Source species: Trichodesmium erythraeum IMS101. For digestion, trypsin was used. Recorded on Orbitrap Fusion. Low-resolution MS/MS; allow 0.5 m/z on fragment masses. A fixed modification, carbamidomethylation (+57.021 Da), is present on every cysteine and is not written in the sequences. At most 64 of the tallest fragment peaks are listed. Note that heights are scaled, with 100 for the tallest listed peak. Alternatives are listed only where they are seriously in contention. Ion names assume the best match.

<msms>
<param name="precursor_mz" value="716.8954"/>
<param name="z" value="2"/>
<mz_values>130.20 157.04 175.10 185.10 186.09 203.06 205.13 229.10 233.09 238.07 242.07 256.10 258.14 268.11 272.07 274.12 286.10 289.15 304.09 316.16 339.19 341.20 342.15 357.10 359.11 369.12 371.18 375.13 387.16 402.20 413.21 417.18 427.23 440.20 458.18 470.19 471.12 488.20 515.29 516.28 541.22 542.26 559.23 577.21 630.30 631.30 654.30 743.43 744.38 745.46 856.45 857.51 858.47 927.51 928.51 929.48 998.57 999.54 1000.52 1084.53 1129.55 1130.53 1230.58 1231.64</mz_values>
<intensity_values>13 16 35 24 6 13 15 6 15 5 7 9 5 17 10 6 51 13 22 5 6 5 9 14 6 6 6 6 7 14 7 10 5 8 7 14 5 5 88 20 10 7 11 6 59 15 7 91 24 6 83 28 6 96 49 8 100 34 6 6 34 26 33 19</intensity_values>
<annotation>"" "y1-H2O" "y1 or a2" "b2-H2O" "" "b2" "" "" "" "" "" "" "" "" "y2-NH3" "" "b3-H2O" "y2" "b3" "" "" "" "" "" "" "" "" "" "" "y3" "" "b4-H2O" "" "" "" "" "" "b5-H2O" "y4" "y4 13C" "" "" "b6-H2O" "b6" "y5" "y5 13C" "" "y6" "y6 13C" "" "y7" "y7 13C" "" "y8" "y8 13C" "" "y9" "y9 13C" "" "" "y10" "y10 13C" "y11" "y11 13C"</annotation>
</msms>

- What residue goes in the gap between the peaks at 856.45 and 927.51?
  A difference of 71.06 is observed; it matches alanine (A), residue mass 71.04.

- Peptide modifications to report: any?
  None to report.

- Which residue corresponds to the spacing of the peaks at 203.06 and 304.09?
  It works out to 101.03, which fits threonine (T) (residue mass 101.05).

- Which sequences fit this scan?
  TTTMAALIDLINR (firm, 99%)

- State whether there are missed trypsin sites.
  No.